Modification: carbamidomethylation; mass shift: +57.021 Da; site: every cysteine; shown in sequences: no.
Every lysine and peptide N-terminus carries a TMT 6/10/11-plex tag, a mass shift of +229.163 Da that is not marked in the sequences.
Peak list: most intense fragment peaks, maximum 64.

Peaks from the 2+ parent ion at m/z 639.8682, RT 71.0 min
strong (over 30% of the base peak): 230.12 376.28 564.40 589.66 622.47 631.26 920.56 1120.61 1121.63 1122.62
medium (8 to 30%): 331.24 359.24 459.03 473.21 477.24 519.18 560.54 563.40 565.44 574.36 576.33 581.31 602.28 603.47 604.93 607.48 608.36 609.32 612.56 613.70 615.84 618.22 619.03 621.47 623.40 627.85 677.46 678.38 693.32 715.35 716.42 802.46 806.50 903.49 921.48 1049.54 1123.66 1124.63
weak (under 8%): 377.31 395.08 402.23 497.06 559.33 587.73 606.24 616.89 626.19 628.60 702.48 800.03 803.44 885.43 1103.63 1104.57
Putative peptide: ENEISTK (99%)
Modifications: only the fixed ones
Precursor error: -1.1 ppm
Share of listed intensity explained: 42%
Cleavages seen: 6 of 6
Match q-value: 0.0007
Source protein: Protein EVI2B (EVI2B, P34910)
Location: 259-265
Residues the ladder does not order: none
Fragment assignments: 331.24 is a1, 359.24 is b1, 376.28 is y1, 377.31 is y1 isotope, 473.21 is b2, 477.24 is y2, 564.40 is y3, 565.44 is y3 isotope, 574.36 is a3, 602.28 is b3, 603.47 is b3 isotope, 631.26 is p-H2O²⁺, 677.46 is y4, 678.38 is y4 isotope, 715.35 is b4, 716.42 is b4 isotope, 802.46 is b5, 803.44 is b5 isotope, 806.50 is y5, 885.43 is b6-H2O, 903.49 is b6, 920.56 is y6, 921.48 is y6 isotope

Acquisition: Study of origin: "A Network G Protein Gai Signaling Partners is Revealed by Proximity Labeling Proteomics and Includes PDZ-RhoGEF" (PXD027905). Sample organism: Homo sapiens. The enzyme used for digestion was trypsin. Mass spectrometer: Orbitrap Fusion. Fragmentation method: CID. MS2 resolution: low (0.5 m/z tolerance).